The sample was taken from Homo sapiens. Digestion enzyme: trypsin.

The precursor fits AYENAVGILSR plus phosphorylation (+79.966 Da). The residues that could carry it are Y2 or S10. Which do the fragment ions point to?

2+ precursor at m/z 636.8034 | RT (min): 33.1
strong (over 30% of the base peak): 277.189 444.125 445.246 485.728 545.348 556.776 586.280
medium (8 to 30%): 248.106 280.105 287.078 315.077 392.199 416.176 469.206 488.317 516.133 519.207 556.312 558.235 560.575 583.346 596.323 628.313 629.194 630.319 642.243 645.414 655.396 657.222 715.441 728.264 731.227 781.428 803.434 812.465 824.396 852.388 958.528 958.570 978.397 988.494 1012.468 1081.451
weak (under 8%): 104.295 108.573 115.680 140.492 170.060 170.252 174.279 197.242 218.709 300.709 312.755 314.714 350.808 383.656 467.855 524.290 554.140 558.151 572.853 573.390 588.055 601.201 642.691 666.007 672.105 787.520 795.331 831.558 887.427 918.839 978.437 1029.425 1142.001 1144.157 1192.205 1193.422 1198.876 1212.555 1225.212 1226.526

The residue carrying it is Y2: AY(+79.97)ENAVGILSR. b3 at 444.125, y5 at 545.348 and y9 at 958.528: consistent with Y2, not with S10.

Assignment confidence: firm, 99%
Annotated peaks:
287.078 → a2
315.077 → b2
444.125 → b3
488.317 → y4
545.348 → y5
558.151 → b4
601.201 → a5
629.194 → b5
715.441 → y7
728.264 → b6
812.465 → y8-NH3
958.528 → y9
1081.451 → b10-NH3